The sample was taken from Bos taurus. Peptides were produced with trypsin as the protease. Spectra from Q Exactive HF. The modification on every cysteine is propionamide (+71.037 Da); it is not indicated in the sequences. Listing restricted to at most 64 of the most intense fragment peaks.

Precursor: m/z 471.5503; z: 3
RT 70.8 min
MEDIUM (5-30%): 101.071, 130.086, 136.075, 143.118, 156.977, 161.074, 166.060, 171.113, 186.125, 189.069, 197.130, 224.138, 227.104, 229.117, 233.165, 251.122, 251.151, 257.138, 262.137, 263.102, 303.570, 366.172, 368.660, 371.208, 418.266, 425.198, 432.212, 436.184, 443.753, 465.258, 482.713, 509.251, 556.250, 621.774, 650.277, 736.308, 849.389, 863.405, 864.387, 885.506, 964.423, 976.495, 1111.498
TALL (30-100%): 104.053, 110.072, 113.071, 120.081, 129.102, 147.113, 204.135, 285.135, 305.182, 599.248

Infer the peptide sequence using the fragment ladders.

The uncharged mass of the precursor at m/z 471.5503 (3+) is 1411.629 Da.

y ladder, starting at 19.018 for water plus a proton, read from the C-terminus:
y1 147.113: +128.095 = K
y2 262.137: +115.024 = D
y3 436.184: +174.047 = C(+71.04)
y4 599.248: +163.064 = Y
y5 736.308: +137.060 = H
y6 849.389: +113.081 = L/I
y7 964.423: +115.034 = D
y8 1111.498: +147.075 = F
The last y ion falls 301.14 short of MH+, which corresponds to a gap, not read here

Combined: <gap 301.14>FDLHYCDK. These steps give only the mass of each gap. L stands for leucine or isoleucine, which have the same mass.

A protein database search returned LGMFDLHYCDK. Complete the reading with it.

301.14 Da is LGM, whose residues add up to 301.146.
The whole peptide comes to 1411.626 Da, against 1411.629 measured.

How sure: almost certain
Peaks accounted for: 120.081 is immonium F, 129.102 is y1-H2O, 110.072 is immonium H, 147.113 is y1, 599.248 is y4, 104.053 is immonium M, 130.086 is y1-NH3, 736.308 is y5, 650.277 is y10(2+), 161.074 is internal GM-CO, 189.069 is internal GM, 171.113 is b2, 964.423 is y7, 1111.498 is y8, 849.389 is y6, 556.250 is y8(2+), 436.184 is y3, 482.713 is y7(2+), 263.102 is internal FD, 251.151 is internal LH, 425.198 is y6(2+), 143.118 is a2, 262.137 is y2, 136.075 is immonium Y, 368.660 is y5(2+), 621.774 is y9(2+), 229.117 is internal DL